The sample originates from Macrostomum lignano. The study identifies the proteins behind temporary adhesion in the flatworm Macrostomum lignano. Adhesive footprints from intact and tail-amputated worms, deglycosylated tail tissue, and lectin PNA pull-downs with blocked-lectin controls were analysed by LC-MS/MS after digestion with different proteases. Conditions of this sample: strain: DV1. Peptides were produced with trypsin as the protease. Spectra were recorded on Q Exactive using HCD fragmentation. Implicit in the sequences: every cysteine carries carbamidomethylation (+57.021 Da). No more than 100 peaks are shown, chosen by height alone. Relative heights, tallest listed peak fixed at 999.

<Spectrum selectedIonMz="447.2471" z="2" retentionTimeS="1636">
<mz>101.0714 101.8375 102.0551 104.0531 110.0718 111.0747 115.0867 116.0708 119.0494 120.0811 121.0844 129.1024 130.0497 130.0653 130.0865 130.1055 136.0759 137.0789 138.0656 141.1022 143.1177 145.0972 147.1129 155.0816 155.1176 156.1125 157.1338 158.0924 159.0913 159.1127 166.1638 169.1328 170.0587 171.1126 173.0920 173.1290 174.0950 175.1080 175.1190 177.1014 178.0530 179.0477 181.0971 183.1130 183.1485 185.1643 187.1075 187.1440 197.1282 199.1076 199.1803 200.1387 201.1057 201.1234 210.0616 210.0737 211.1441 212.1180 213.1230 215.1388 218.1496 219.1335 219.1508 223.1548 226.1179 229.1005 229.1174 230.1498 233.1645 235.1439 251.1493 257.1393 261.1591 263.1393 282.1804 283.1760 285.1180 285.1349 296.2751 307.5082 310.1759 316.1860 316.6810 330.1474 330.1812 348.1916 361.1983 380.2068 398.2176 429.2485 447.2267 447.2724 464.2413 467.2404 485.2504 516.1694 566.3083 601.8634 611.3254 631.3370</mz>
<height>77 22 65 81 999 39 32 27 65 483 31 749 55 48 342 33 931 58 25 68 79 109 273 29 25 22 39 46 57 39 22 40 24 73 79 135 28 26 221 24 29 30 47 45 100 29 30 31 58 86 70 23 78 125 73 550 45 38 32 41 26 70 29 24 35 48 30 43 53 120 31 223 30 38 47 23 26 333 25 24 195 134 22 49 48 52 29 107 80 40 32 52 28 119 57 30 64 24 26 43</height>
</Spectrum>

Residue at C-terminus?
Lysine, K.

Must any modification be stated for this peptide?
Negative.

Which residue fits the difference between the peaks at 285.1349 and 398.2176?
Measured gap 113.0827 versus residue mass 113.0841: a match to leucine or isoleucine (L/I).

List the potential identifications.
HFLSVYK (0.90)

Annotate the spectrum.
{"147.1129": "y1", "310.1759": "y2", "285.1349": "b2", "398.2176": "b3", "485.2504": "b4", "129.1024": "y1-H2O", "130.0865": "y1-NH3", "380.2068": "b3-H2O", "467.2404": "b4-H2O", "566.3083": "b5-H2O", "257.1393": "a2", "159.1127": "int. SV-CO", "173.1290": "int. LS-CO", "183.1130": "int. LS-H2O", "187.1075": "int. SV", "201.1234": "int. LS", "233.1645": "int. FL-CO", "235.1439": "int. VY-CO", "261.1591": "int. FL", "263.1393": "int. VY", "330.1812": "int. FLS-H2O", "348.1916": "int. FLS", "110.0718": "imm(H)", "120.0811": "imm(F)", "136.0759": "imm(Y)", "111.0747": "imm(H) iso1", "121.0844": "imm(F) iso1", "137.0789": "imm(Y) iso1"}

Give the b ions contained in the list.
b2, b3 and b4.